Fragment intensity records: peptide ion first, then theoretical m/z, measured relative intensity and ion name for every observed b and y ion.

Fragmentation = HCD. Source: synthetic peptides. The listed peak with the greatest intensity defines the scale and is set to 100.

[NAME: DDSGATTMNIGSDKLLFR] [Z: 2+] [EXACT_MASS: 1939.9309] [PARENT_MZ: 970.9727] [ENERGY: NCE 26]
| mass/charge | I | assignment |
| ----- | ----- | ----- |
| 175.1190 | 15 | y1 |
| 322.1874 | 13 | y2 |
| 375.1147 | 2 | b4 |
| 435.2714 | 12 | y3 |
| 446.1518 | 13 | b5 |
| 547.1995 | 14 | b6 |
| 548.3555 | 10 | y4 |
| 648.2471 | 8 | b7 |
| 676.4504 | 21 | y5 |
| 697.8766 | 15 | y12(2+) |
| 748.4005 | 33 | y13(2+) |
| 779.2876 | 8 | b8 |
| 783.9191 | 8 | y14(2+) |
| 791.4774 | 4 | y6 |
| 812.4298 | 21 | y15(2+) |
| 855.9458 | 100 | y16(2+) |
| 878.5094 | 10 | y7 |
| 893.3306 | 9 | b9 |
| 913.4593 | 38 | y17(2+) |
| 935.5309 | 79 | y8 |
| 1006.4146 | 22 | b10 |
| 1048.6150 | 22 | y9 |
| 1162.6578 | 43 | y10 |
| 1265.4950 | 3 | b13 |
| 1293.6984 | 26 | y11 |
| 1394.7461 | 21 | y12 |
| 1495.7937 | 9 | y13 |
| 1623.8523 | 2 | y15 |
//

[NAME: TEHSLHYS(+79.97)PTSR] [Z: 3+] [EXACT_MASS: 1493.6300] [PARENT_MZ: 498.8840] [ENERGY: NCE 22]
| mass/charge | I | assignment |
| ----- | ----- | ----- |
| 175.1190 | 5 | y1 |
| 230.6293 | 2 | y4(2+) |
| 231.0975 | 26 | b2 |
| 353.1694 | 12 | b6(2+) |
| 368.1565 | 12 | b3 |
| 395.6602 | 14 | y6(2+) |
| 434.7010 | 8 | b7(2+) |
| 460.2514 | 44 | y4 |
| 464.1896 | 5 | y7(2+) |
| 518.2002 | 20 | b8(2+) |
| 520.7317 | 6 | y8(2+) |
| 564.2477 | 33 | y9(2+) |
| 627.2498 | 6 | y5 |
| 632.7772 | 100 | y10(2+) |
| 697.2985 | 2 | y11(2+) |
| 705.3315 | 11 | b6 |
| 790.3131 | 6 | y6 |
//

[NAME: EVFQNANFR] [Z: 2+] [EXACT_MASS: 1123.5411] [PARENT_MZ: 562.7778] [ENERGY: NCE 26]
| mass/charge | I | assignment |
| ----- | ----- | ----- |
| 175.1190 | 8 | y1 |
| 229.1183 | 44 | b2 |
| 322.1874 | 14 | y2 |
| 375.1881 | 20 | y6(2+) |
| 376.1867 | 7 | b3 |
| 436.2303 | 26 | y3 |
| 448.7223 | 74 | y7(2+) |
| 498.2565 | 3 | y8(2+) |
| 504.2453 | 2 | b4 |
| 507.2674 | 39 | y4 |
| 618.2882 | 1 | b5 |
| 621.3104 | 100 | y5 |
| 749.3689 | 51 | y6 |
| 896.4373 | 64 | y7 |
//

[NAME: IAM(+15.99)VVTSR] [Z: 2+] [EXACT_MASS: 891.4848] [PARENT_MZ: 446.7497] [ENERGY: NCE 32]
| mass/charge | I | assignment |
| ----- | ----- | ----- |
| 175.1190 | 23 | y1 |
| 185.1284 | 29 | b2 |
| 262.1510 | 8 | y2 |
| 332.1638 | 12 | b3 |
| 354.6891 | 8 | y6(2+) |
| 363.1987 | 34 | y3 |
| 390.2076 | 2 | y7(2+) |
| 431.2323 | 3 | b4 |
| 462.2671 | 77 | y4 |
| 561.3355 | 100 | y5 |
| 708.3709 | 34 | y6 |
| 779.4080 | 31 | y7 |
//

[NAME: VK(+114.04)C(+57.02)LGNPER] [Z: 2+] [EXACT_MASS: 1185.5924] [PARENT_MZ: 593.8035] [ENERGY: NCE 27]
| mass/charge | I | assignment |
| ----- | ----- | ----- |
| 175.1190 | 4 | y1 |
| 342.2136 | 17 | b2 |
| 401.2143 | 22 | y3 |
| 502.2442 | 9 | b3 |
| 515.2573 | 6 | y4 |
| 544.2693 | 37 | y8(2+) |
| 572.2787 | 28 | y5 |
| 615.3283 | 6 | b4 |
| 672.3497 | 2 | b5 |
| 685.3628 | 21 | y6 |
| 786.3927 | 8 | b6 |
| 845.3934 | 100 | y7 |
| 1012.4880 | 3 | b8 |
| 1087.5312 | 3 | y8 |
//

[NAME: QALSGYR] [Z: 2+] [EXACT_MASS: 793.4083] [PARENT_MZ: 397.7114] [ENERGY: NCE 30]
| mass/charge | I | assignment |
| ----- | ----- | ----- |
| 175.1190 | 16 | y1 |
| 200.1030 | 6 | b2 |
| 241.6215 | 2 | y4(2+) |
| 298.1635 | 2 | y5(2+) |
| 313.1870 | 3 | b3 |
| 338.1823 | 5 | y2 |
| 395.2037 | 34 | y3 |
| 482.2358 | 100 | y4 |
| 595.3198 | 61 | y5 |
| 666.3569 | 14 | y6 |
//

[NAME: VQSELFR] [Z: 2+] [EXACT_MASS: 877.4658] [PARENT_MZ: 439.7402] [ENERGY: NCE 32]
| mass/charge | I | assignment |
| ----- | ----- | ----- |
| 175.1190 | 18 | y1 |
| 228.1343 | 12 | b2 |
| 322.1874 | 9 | y2 |
| 435.2714 | 13 | y3 |
| 564.3140 | 9 | y4 |
| 651.3461 | 100 | y5 |
| 779.4046 | 21 | y6 |
//

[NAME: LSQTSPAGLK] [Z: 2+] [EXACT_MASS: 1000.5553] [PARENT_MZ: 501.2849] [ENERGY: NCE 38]
| mass/charge | I | assignment |
| ----- | ----- | ----- |
| 147.1128 | 26 | y1 |
| 201.1234 | 19 | b2 |
| 243.1577 | 8 | y5(2+) |
| 260.1969 | 8 | y2 |
| 286.6738 | 3 | y6(2+) |
| 317.2183 | 28 | y3 |
| 388.2554 | 15 | y4 |
| 485.3082 | 100 | y5 |
| 572.3402 | 43 | y6 |
| 673.3879 | 71 | y7 |
| 801.4465 | 13 | y8 |
| 888.4785 | 34 | y9 |
//